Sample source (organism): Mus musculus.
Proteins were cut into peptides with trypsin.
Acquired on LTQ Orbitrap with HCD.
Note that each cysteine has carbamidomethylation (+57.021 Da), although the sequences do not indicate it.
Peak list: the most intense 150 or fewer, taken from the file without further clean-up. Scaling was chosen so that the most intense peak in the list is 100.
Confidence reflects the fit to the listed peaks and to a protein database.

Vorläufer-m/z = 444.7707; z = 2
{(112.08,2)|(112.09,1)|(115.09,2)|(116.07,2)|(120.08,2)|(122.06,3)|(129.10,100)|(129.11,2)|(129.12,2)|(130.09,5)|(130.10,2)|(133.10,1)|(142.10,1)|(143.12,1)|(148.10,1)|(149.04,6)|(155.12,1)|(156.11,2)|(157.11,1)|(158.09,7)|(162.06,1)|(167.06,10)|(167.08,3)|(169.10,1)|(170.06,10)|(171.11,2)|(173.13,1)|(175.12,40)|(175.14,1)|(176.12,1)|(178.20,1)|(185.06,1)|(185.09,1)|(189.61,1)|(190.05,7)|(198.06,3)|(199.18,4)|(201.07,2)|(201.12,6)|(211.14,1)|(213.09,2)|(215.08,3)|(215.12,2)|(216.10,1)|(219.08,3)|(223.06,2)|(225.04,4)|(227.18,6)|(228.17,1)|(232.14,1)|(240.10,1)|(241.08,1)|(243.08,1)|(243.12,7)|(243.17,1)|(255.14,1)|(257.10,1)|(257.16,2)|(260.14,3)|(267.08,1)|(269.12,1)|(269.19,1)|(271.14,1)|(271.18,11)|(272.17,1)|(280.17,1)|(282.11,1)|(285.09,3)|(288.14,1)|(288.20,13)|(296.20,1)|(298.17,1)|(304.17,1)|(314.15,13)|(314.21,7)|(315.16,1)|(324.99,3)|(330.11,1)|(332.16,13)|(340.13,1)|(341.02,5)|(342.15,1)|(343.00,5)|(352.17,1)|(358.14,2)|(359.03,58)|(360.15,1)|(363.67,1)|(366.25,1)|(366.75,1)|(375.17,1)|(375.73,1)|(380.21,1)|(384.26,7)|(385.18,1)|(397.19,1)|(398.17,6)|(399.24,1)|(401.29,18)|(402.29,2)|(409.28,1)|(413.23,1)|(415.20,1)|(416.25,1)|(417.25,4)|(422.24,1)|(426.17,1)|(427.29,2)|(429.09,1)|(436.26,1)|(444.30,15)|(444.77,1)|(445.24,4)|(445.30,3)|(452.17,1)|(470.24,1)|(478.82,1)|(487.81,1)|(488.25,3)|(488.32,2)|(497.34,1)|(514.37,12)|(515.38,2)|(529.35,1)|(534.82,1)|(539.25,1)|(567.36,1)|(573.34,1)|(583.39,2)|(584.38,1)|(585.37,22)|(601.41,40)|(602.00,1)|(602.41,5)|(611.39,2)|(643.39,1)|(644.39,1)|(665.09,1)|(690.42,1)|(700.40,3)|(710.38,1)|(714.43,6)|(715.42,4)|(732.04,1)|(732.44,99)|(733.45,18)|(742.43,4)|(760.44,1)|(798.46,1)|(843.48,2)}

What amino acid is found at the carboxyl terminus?
Arginine, written R.

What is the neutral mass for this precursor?
887.527 Da, found by subtracting 1.00728 from the m/z and multiplying the difference by 2.

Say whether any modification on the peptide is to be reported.
Yes (dimethylation on the N-terminus).

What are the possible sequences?
[Dimethyl]-QMSLLLR
Assignment confidence: fairly confident

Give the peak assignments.
129.10 -> a1, 732.44 -> y6, 175.12 -> y1, 601.41 -> y5, 401.29 -> y3, 733.45 -> y6 13C, 288.20 -> y2, 332.16 -> int MSL, 314.15 -> int MSL-H2O, 514.37 -> y4, 271.18 -> y2-NH3, 384.26 -> y3-NH3, 158.09 -> y1-NH3, 314.21 -> int SLL, 227.18 -> int LL, 201.12 -> int SL, 602.41 -> y5 13C, 715.42 -> y6-NH3, 199.18 -> int LL-CO, 219.08 -> int MS, 260.14 -> a2, 488.25 -> b4, 129.11 -> imm. R, 201.07 -> int MS-H2O, 358.14 -> b3-NH3, 583.39 -> y5-H2O, 402.29 -> y3 13C, 515.38 -> y4 13C, 584.38 -> y5-NH3, 436.26 -> parent-NH3++, 375.17 -> b3, 157.11 -> y1-H2O, 173.13 -> int SL-CO, 497.34 -> y4-NH3, 288.14 -> b2, 176.12 -> y1 13C, 112.09 -> imm. R-NH3, 444.77 -> parent++, 296.20 -> int SLL-H2O, 315.16 -> int MSL-H2O 13C